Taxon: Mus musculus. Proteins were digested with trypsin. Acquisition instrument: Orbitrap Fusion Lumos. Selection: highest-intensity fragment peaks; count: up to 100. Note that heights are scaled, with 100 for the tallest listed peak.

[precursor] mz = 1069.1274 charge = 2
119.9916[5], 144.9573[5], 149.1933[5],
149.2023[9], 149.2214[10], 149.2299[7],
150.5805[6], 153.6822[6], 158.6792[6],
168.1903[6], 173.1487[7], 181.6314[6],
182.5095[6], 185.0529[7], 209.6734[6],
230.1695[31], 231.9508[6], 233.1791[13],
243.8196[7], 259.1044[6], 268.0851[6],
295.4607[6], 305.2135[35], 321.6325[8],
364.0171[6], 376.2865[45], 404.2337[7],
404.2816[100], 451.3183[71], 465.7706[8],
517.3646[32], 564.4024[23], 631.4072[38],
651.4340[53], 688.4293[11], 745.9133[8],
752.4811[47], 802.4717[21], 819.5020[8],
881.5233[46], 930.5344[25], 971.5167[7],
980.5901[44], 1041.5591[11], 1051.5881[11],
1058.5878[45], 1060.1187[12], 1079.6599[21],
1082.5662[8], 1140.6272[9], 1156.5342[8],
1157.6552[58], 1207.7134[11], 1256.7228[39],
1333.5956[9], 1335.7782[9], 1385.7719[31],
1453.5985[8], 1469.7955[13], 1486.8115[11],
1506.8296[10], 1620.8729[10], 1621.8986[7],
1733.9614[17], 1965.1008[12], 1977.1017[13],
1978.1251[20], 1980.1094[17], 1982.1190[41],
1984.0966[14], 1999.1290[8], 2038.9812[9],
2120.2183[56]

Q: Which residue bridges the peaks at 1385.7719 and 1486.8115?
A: Gap 101.0396: threonine (T), residue mass 101.0477.

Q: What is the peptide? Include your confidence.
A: (+304.21)-VLNGNQQVVETSLK(+304.21)
Probability: 0.99

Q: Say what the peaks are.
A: 451.3183 is y(1), 564.4024 is y(2), 651.4340 is y(3), 752.4811 is y(4), 881.5233 is y(5), 980.5901 is y(6), 1079.6599 is y(7), 1207.7134 is y(8), 1335.7782 is y(9), 1506.8296 is y(11), 1620.8729 is y(12), 1733.9614 is y(13), 404.2816 is b(1), 517.3646 is b(2), 631.4072 is b(3), 688.4293 is b(4), 802.4717 is b(5), 930.5344 is b(6), 1058.5878 is b(7), 1157.6552 is b(8), 1256.7228 is b(9), 1385.7719 is b(10), 1486.8115 is b(11), 1041.5591 is b(7)-NH3, 1140.6272 is b(8)-NH3, 1469.7955 is b(11)-NH3, 376.2865 is a(1), 1060.1187 is precursor-H2O²⁺, 305.2135 is cleaved tag

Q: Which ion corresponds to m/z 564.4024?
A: The peak at m/z 564.4024 is assigned to y(2), which represents the last 2 residues (LK), charge 1+.

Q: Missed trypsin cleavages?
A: There are none.

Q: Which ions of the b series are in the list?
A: b1, b2, b3, b4, b5, b6, b7, b8, b9, b10 and b11.